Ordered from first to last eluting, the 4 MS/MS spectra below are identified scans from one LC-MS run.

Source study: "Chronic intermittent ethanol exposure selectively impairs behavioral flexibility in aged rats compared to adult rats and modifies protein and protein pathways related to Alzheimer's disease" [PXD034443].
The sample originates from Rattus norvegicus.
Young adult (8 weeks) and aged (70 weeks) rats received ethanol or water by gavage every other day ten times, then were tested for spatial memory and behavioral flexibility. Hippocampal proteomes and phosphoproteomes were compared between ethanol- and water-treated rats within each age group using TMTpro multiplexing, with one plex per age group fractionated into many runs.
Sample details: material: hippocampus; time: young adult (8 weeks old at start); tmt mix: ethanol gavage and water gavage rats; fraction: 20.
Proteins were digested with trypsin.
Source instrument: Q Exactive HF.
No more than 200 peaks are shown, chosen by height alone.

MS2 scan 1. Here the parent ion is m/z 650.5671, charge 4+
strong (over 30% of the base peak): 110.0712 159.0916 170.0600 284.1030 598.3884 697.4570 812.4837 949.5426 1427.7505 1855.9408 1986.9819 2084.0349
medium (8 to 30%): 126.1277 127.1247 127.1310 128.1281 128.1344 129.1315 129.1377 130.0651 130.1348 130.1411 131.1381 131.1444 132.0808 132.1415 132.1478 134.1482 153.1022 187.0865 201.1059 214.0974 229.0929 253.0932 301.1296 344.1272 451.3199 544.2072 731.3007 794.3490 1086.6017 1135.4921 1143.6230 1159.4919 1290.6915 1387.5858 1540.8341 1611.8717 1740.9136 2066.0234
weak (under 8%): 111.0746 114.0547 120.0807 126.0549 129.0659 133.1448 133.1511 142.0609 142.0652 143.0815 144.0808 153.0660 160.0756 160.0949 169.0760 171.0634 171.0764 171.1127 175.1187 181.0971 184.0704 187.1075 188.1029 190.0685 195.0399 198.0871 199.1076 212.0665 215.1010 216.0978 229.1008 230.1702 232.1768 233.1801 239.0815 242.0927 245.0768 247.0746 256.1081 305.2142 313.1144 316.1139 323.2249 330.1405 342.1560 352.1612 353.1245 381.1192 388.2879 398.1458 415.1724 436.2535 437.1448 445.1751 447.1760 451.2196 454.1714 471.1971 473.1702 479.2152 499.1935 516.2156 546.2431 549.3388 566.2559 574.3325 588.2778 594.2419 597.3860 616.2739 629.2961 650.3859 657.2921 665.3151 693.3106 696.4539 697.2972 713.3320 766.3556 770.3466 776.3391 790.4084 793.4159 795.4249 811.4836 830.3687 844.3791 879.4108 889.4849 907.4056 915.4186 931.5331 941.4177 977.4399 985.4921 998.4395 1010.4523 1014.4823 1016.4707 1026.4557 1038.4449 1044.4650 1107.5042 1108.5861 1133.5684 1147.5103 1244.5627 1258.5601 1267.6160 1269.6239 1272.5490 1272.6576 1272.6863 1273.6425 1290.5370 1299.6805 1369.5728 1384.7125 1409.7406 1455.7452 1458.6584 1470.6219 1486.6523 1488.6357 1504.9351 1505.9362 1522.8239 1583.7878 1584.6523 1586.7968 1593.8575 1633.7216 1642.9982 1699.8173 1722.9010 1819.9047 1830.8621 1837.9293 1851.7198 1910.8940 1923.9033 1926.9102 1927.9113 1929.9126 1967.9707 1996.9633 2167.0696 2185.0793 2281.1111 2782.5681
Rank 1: WNNTPMDEALHFGHHDVFK(+304.21)
Estimated confidence: 99%
Also possible: n/a
Fragment assignments: 110.07 -> imm(H), 111.07 -> imm(H) M+1, 120.08 -> imm(F), 126.13 -> reporter ion, 127.12 -> reporter ion, 127.13 -> reporter ion, 128.13 -> reporter ion, 128.13 -> reporter ion, 129.13 -> reporter ion, 129.14 -> reporter ion, 130.13 -> reporter ion, 130.14 -> reporter ion, 131.14 -> reporter ion, 131.14 -> reporter ion, 132.14 -> reporter ion, 132.15 -> reporter ion, 133.14 -> reporter ion, 133.15 -> reporter ion, 134.15 -> reporter ion, 159.09 -> imm(W), 160.09 -> imm(W) M+1, 171.11 -> int. TP-CO, 181.10 -> int. TP-H2O, 187.11 -> int. DV-CO, 188.10 -> int. NT-CO, 198.09 -> int. NT-H2O, 199.11 -> int. TP, 201.11 -> int. PM-CO, 215.10 -> int. DV, 216.10 -> int. NT, 229.09 -> int. NN, 229.10 -> int. PM, 245.08 -> int. DE, 247.07 -> int. MD, 253.09 -> int. HD, 284.10 -> b2-NH3, 301.13 -> b2, 305.21 -> intact tag, 316.11 -> int. DEA, 330.14 -> int. NNT, 342.16 -> int. HFG, 344.13 -> int. PMD, 352.16 -> int. HDV, 398.15 -> b3-NH3, 415.17 -> b3, 445.18 -> int. TPMD, 447.18 -> int. GHHD, 451.32 -> y1, 473.17 -> int. PMDE, 479.22 -> int. HFGH, 499.19 -> b4-NH3, 516.22 -> b4, 544.21 -> int. PMDEA, 598.39 -> y2, 657.29 -> int. PMDEAL, 697.46 -> y3, 812.48 -> y4, 931.53 -> y5-H2O, 949.54 -> y5, 1086.60 -> y6, 1143.62 -> y7, 1272.69 -> y8-H2O, 1290.69 -> y8, 1409.74 -> y9-H2O, 1427.75 -> y9, 1522.82 -> y10-H2O, 1540.83 -> y10, 1593.86 -> y11-H2O, 1611.87 -> y11, 1722.90 -> y12-H2O, 1740.91 -> y12, 1837.93 -> y13-H2O, 1855.94 -> y13, 1986.98 -> y14, 2066.02 -> y15-H2O, 2084.03 -> y15, 2167.07 -> y16-H2O, 2185.08 -> y16, 2281.11 -> y17-H2O

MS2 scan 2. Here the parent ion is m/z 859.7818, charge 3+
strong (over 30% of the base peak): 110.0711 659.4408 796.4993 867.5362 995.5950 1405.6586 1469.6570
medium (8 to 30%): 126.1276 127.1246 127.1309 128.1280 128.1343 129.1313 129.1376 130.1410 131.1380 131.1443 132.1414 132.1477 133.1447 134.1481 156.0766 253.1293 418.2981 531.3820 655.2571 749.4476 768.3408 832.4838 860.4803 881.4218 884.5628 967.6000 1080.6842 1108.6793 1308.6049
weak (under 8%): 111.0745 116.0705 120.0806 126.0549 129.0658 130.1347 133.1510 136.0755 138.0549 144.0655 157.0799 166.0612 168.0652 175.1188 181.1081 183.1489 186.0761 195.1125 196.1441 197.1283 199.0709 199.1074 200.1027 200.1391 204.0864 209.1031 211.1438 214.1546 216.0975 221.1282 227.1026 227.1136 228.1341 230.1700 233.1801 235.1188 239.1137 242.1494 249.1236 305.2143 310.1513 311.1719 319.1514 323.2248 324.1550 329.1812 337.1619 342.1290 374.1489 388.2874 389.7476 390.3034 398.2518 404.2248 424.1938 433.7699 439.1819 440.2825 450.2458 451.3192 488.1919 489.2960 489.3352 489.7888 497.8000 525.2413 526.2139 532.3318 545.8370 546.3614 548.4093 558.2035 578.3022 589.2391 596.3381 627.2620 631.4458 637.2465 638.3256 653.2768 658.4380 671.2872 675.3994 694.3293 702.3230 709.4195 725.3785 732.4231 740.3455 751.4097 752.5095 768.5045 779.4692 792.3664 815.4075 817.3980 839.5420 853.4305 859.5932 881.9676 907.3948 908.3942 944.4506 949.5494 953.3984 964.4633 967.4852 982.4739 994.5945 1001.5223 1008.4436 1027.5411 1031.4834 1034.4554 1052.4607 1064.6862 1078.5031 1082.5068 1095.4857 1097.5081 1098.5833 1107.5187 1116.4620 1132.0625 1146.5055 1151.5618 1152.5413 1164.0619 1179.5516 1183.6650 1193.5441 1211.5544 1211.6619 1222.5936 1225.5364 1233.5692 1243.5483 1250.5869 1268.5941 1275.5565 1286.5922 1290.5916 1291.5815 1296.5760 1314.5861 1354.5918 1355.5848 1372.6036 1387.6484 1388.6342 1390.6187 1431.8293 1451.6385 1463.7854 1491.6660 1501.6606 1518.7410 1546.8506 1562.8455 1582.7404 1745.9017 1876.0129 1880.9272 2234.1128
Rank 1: (+304.21)-LIQHAQIPPEDSEIITNM(+15.99)AH
Estimated confidence: 99%
Also possible: n/a
Fragment assignments: 110.07 -> imm(H), 111.07 -> imm(H) M+1, 126.13 -> reporter ion, 127.12 -> reporter ion, 127.13 -> reporter ion, 128.13 -> reporter ion, 128.13 -> reporter ion, 129.13 -> reporter ion, 129.14 -> reporter ion, 130.13 -> reporter ion, 130.14 -> reporter ion, 131.14 -> reporter ion, 131.14 -> reporter ion, 132.14 -> reporter ion, 132.15 -> reporter ion, 133.14 -> reporter ion, 133.15 -> reporter ion, 134.15 -> reporter ion, 156.08 -> y1, 157.08 -> y1 M+1, 183.15 -> int. IP-CO, 195.11 -> int. PP, 199.11 -> int. PE-CO, 200.10 -> int. AQ, 209.10 -> y2-H2O, 211.14 -> int. IP, 214.15 -> int. IQ-CO, 216.10 -> int. TN, 227.10 -> int. PE, 227.11 -> y2, 242.15 -> int. IQ, 305.21 -> intact tag, 310.15 -> y3-CH4SO, 311.17 -> int. ITN-H2O, 324.16 -> int. PPE, 329.18 -> int. ITN, 337.16 -> int. QHA, 342.13 -> int. PED, 374.15 -> y3, 389.75 -> b4-H2O++, 390.30 -> a1, 418.30 -> b1, 424.19 -> y4-CH4SO, 439.18 -> int. PPED, 450.25 -> int. IQHA, 488.19 -> y4, 489.30 -> b6-H2O++, 489.79 -> b6-NH3++, 525.24 -> y5-CH4SO, 526.21 -> int. PPEDS, 531.38 -> b2, 545.84 -> b7-H2O++, 558.20 -> int. PEDSE, 589.24 -> y5, 631.45 -> a3, 638.33 -> y6-CH4SO, 655.26 -> int. PPEDSE, 659.44 -> b3, 671.29 -> int. PEDSEI, 702.32 -> y6, 751.41 -> y7-CH4SO, 768.50 -> a4, 779.47 -> b4-NH3, 796.50 -> b4, 815.41 -> y7, 839.54 -> a5, 867.54 -> b5, 881.97 -> b13++, 944.45 -> y8, 967.49 -> y9-CH4SO, 967.60 -> a6, 995.60 -> b6, 1031.48 -> y9, 1080.68 -> a7, 1082.51 -> y10-CH4SO, 1108.68 -> b7, 1146.51 -> y10, 1211.55 -> y11-CH4SO, 1275.56 -> y11, 1308.60 -> y12-CH4SO, 1354.59 -> y12-H2O, 1355.58 -> y12-H2O M+1, 1372.60 -> y12, 1405.66 -> y13-CH4SO, 1431.83 -> b10, 1451.64 -> y13-H2O, 1469.66 -> y13, 1518.74 -> y14-CH4SO, 1546.85 -> b11, 1582.74 -> y14, 1745.90 -> b13-NH3, 1876.01 -> b14

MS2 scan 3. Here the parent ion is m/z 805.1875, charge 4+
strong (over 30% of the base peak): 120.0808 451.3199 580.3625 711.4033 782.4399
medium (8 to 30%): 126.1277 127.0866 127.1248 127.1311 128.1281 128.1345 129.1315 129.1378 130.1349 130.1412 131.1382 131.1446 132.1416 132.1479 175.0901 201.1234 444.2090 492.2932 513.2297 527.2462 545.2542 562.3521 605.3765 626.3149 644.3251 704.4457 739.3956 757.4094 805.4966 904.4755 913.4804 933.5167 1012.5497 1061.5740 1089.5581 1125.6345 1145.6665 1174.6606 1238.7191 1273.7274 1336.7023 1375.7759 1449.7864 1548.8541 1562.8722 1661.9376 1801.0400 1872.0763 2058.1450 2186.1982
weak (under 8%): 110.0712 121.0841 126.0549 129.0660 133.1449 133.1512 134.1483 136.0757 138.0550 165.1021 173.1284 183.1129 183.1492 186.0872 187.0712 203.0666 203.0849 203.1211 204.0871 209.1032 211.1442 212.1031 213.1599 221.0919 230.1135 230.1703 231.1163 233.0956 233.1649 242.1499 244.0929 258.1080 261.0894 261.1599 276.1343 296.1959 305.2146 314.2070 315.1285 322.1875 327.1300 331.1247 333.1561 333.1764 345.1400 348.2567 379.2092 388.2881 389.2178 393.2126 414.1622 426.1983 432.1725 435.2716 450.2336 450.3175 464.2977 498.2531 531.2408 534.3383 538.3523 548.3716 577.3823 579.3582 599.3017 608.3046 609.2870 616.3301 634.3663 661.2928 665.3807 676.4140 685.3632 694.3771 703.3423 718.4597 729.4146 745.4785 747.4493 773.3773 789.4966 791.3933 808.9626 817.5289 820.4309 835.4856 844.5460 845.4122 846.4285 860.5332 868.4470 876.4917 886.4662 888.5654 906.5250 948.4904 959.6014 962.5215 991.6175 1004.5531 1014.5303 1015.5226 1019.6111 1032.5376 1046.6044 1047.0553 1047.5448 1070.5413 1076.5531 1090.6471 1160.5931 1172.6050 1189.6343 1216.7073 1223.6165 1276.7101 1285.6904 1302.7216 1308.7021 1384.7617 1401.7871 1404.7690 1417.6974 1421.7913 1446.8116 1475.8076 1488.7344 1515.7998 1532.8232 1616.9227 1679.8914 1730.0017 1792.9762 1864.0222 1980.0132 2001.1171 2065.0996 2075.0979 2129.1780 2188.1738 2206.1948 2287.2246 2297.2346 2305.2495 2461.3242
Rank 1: LSDQTVLFQGAGEAALGIAHLIVMAMEK(+304.21)
Estimated confidence: 99%
Also possible: n/a
Fragment assignments: 110.07 -> imm(H), 120.08 -> imm(F), 121.08 -> imm(F) M+1, 126.13 -> reporter ion, 127.12 -> reporter ion, 127.13 -> reporter ion, 128.13 -> reporter ion, 128.13 -> reporter ion, 129.07 -> int. GA, 129.13 -> reporter ion, 129.14 -> reporter ion, 130.13 -> reporter ion, 130.14 -> reporter ion, 131.14 -> reporter ion, 131.14 -> reporter ion, 132.14 -> reporter ion, 132.15 -> reporter ion, 133.14 -> reporter ion, 133.15 -> reporter ion, 134.15 -> reporter ion, 173.13 -> a2, 175.09 -> int. MA-CO, 183.11 -> b2-H2O, 186.09 -> int. QG, 187.07 -> int. GE, 201.12 -> b2, 203.07 -> int. SD, 203.08 -> int. MA, 203.12 -> int. VM-CO, 209.10 -> int. AH, 212.10 -> int. QT-H2O, 213.16 -> int. VL, 230.11 -> int. QT, 231.12 -> int. VM, 233.10 -> int. ME-CO, 233.16 -> int. LF-CO, 242.15 -> int. ALG, 244.09 -> int. DQ, 258.11 -> int. AGE, 261.09 -> int. ME, 261.16 -> int. LF, 276.13 -> int. FQ, 296.20 -> int. TVL-H2O, 305.21 -> intact tag, 314.21 -> int. TVL, 315.13 -> int. GAGE, 322.19 -> int. IAH, 327.13 -> int. DQT-H2O, 331.12 -> int. SDQ, 333.16 -> int. FQG, 345.14 -> int. DQT, 379.21 -> int. GIAH, 389.22 -> int. LFQ, 426.20 -> b4-H2O, 432.17 -> int. SDQT, 435.27 -> int. IAHL, 444.21 -> b4, 451.32 -> y1, 527.25 -> b5-H2O, 545.25 -> b5, 562.35 -> y2-H2O, 580.36 -> y2, 616.33 -> a6, 626.31 -> b6-H2O, 644.33 -> b6, 694.38 -> y3-NH3, 711.40 -> y3, 729.41 -> a7, 739.40 -> b7-H2O, 757.41 -> b7, 782.44 -> y4, 808.96 -> y12++, 886.47 -> b8-H2O, 904.48 -> b8, 913.48 -> y5, 1012.55 -> y6, 1014.53 -> b9-H2O, 1032.54 -> b9, 1047.06 -> b21++, 1089.56 -> b10, 1125.63 -> y7, 1160.59 -> b11, 1238.72 -> y8, 1375.78 -> y9, 1417.70 -> b14, 1446.81 -> y10, 1488.73 -> b15, 1616.92 -> y12, 1730.00 -> y13, 1801.04 -> y14, 1872.08 -> y15, 1980.01 -> b20, 2001.12 -> y16, 2058.15 -> y17, 2075.10 -> b21-H2O, 2129.18 -> y18, 2186.20 -> y19, 2188.17 -> b22-H2O, 2206.19 -> b22, 2297.23 -> y20-NH3, 2305.25 -> b23, 2461.32 -> y21

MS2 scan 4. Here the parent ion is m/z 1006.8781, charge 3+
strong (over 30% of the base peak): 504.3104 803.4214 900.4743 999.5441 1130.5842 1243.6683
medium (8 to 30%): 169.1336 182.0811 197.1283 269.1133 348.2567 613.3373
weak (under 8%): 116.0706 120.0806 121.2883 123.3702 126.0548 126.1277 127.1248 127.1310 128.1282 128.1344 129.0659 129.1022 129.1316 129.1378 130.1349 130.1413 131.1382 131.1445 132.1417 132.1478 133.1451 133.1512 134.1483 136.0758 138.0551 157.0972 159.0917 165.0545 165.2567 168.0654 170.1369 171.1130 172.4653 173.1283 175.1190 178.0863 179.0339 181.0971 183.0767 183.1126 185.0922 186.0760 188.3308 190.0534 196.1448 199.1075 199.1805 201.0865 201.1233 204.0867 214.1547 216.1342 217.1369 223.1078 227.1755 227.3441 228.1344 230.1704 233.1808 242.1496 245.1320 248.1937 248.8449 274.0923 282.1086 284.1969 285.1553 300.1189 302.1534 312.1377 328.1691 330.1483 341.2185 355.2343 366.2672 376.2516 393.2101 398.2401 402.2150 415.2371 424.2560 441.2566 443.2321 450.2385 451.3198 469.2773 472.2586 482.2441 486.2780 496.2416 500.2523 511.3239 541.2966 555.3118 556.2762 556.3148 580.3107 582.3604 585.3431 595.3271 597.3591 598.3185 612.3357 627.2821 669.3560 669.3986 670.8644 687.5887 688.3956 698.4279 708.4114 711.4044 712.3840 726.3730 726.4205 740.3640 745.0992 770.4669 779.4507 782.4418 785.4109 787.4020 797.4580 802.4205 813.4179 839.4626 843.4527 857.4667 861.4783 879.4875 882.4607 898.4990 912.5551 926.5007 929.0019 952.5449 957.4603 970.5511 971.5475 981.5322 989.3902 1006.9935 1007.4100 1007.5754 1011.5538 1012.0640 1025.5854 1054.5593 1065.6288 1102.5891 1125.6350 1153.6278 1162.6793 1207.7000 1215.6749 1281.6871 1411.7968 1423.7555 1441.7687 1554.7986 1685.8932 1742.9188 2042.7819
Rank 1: (+304.21)-AQPSDPVMLPTMIGLLAEAGVQLLSY
Estimated confidence: 99%
Also possible: n/a
Fragment assignments: 126.13 -> reporter ion, 127.12 -> reporter ion, 127.13 -> reporter ion, 128.13 -> reporter ion, 128.13 -> reporter ion, 129.07 -> int. AG, 129.10 -> int. GV-CO, 129.13 -> reporter ion, 129.14 -> reporter ion, 130.13 -> reporter ion, 130.14 -> reporter ion, 131.14 -> reporter ion, 131.14 -> reporter ion, 132.14 -> reporter ion, 132.15 -> reporter ion, 133.15 -> reporter ion, 133.15 -> reporter ion, 134.15 -> reporter ion, 136.08 -> imm(Y), 157.10 -> int. GV, 169.13 -> int. PV-CO, 170.14 -> int. PV-CO M+1, 171.11 -> int. IG, 173.13 -> int. LS-CO, 181.10 -> int. PT-H2O, 182.08 -> y1, 183.08 -> int. AE-H2O, 183.11 -> int. LS-H2O, 185.09 -> int. PS, 197.13 -> int. PV, 199.11 -> int. PT, 199.18 -> int. LL-CO, 201.09 -> int. AE, 201.12 -> int. LS, 214.15 -> int. QL-CO, 217.14 -> int. ML-CO, 227.18 -> int. LL, 228.13 -> int. VQ, 242.15 -> int. QL, 245.13 -> int. ML, 269.11 -> y2, 282.11 -> int. PSD-H2O, 284.20 -> int. IGL, 285.16 -> int. GVQ, 300.12 -> int. PSD, 302.15 -> int. MIG, 312.14 -> int. PTM-H2O, 328.17 -> int. PVM, 330.15 -> int. PTM, 341.22 -> int. VQL, 348.26 -> a1, 355.23 -> int. QLL, 376.25 -> b1, 398.24 -> int. GVQL, 415.24 -> int. MIGL, 441.26 -> int. PVML, 443.23 -> int. MLPT, 496.24 -> int. PSDPV, 500.25 -> int. PTMIG, 504.31 -> b2, 613.34 -> int. PTMIGL, 627.28 -> int. PSDPVM, 688.40 -> b4, 785.41 -> b5-H2O, 803.42 -> b5, 882.46 -> b6-H2O, 900.47 -> b6, 971.55 -> a7, 981.53 -> b7-H2O, 999.54 -> b7, 1102.59 -> a8, 1130.58 -> b8, 1215.67 -> a9, 1243.67 -> b9, 1423.76 -> b11-H2O, 1441.77 -> b11, 1554.80 -> b12-H2O, 1685.89 -> b13, 1742.92 -> b14